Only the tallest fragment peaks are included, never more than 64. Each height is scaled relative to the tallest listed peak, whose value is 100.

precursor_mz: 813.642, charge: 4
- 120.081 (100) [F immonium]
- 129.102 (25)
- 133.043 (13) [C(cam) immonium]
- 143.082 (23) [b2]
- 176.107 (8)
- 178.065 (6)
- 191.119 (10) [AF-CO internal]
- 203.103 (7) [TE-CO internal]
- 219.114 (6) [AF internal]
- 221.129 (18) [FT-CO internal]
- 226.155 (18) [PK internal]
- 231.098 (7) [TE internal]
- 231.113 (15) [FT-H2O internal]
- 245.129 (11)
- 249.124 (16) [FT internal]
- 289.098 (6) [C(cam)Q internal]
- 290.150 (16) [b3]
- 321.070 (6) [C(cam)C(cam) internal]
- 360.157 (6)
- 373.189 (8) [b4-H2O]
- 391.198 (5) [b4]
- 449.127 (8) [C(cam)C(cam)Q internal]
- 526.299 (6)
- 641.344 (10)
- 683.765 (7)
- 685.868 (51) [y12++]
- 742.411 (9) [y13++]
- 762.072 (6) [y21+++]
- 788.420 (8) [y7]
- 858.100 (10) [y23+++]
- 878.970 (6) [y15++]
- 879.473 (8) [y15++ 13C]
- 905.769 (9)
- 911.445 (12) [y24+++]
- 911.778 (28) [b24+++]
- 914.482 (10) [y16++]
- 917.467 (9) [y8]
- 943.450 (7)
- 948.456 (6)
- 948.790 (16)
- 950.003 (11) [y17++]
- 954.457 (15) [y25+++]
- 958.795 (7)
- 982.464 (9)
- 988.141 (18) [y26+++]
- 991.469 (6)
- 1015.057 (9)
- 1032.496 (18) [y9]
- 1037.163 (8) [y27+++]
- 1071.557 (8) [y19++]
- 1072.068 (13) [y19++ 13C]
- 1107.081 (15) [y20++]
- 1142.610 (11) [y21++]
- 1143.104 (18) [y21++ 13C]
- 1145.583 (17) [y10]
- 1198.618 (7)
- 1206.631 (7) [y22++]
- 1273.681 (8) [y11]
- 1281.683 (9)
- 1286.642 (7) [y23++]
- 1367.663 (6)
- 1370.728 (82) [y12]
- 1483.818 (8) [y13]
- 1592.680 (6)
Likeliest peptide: AAFTEC(cam)C(cam)QAADKAAC(cam)LLPKLDELRDEGKA (very strong)
Explained intensity: 80%; Source protein: Albumin (ALB, P02768); Residues: 187-215; Organism: Homo sapiens; Order taken from the database: D11-K12, C15-L16, L23-R24, D25-A29

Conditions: Material from Homo sapiens was analysed. Sample conditions: clinical group: histologically normal; time: fetal; material: gut; extract: basic reversed-phase peptide fractionation; method: basic reversed-phase fractionation, LTQ Orbitrap Elite; fraction: 22. Fragmentation was carried out by HCD.